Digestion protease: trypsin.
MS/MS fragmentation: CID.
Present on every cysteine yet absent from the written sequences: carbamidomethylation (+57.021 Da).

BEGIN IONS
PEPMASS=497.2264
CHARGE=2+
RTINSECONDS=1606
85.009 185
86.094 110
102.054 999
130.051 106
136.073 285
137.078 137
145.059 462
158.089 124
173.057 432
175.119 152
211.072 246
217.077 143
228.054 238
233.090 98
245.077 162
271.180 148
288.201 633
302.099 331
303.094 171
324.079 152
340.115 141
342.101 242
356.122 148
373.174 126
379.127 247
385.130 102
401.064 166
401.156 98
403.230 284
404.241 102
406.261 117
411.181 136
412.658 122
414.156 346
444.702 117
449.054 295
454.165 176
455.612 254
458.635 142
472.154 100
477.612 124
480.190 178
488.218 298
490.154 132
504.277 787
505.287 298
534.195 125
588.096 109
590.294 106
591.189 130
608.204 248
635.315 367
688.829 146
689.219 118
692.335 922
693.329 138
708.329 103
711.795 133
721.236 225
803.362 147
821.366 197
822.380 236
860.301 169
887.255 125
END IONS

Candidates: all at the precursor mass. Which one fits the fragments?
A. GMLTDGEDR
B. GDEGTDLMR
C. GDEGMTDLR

Answer: C
Ion types: b and y; matched: 1 for A, 6 for B and 10 for C.

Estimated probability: 90%
Assignments: 86.094 -> Imm-L/I, 102.054 -> Imm-E, 145.059 -> a(2), 173.057 -> b(2), 175.119 -> y(1), 271.180 -> y(2)-NH3, 288.201 -> y(2), 302.099 -> b(3), 403.230 -> y(3), 472.154 -> b(5)-H2O, 488.218 -> parent-H2O++, 490.154 -> b(5), 504.277 -> y(4), 635.315 -> y(5), 692.335 -> y(6), 803.362 -> y(7)-H2O, 821.366 -> y(7)